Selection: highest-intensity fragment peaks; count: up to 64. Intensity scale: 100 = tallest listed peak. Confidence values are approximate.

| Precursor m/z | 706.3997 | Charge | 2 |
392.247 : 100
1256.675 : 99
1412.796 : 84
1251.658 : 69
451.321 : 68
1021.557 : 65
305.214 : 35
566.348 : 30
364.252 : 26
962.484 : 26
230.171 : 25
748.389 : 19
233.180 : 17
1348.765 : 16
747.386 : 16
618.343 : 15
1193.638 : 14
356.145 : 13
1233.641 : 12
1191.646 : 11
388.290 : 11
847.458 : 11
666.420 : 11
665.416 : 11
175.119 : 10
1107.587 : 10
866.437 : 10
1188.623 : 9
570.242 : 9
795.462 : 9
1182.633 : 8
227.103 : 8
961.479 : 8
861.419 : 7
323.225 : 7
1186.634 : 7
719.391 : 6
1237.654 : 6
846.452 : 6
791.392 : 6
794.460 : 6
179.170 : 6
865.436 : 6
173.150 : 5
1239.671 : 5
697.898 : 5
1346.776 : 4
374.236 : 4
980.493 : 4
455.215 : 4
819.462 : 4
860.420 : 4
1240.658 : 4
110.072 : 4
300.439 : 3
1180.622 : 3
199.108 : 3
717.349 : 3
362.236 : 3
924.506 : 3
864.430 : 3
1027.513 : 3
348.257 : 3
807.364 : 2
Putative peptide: [+304.2071]-SPEEVDK[+304.2071]
Match confidence: probable, 95%
Formula: C49[13C]14H104N10[15N]4O21
Precursor error: -0.2 ppm
Intensity explained: 35%
Cleavages seen: 5 of 6
Organism: Homo sapiens
Residues the ladder does not order: P2-E3
Ions assigned:
451.32,y1
566.35,y2
665.42,y3
794.46,y4
392.25,b1
618.34,b3
747.39,b4
846.45,b5
961.48,b6
364.25,a1
719.39,a4
356.15,int PEE
455.22,int PEEV
570.24,int PEEVD
305.21,whole tag

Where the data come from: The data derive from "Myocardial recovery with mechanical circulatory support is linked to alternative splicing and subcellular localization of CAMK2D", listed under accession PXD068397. In terms of species, the sample is from Homo sapiens. The peptides result from digestion with trypsin. MS used: Q Exactive HF-X. The peak lists were processed by MaxQuant, which moves fragments of known charge to their 1+ m/z.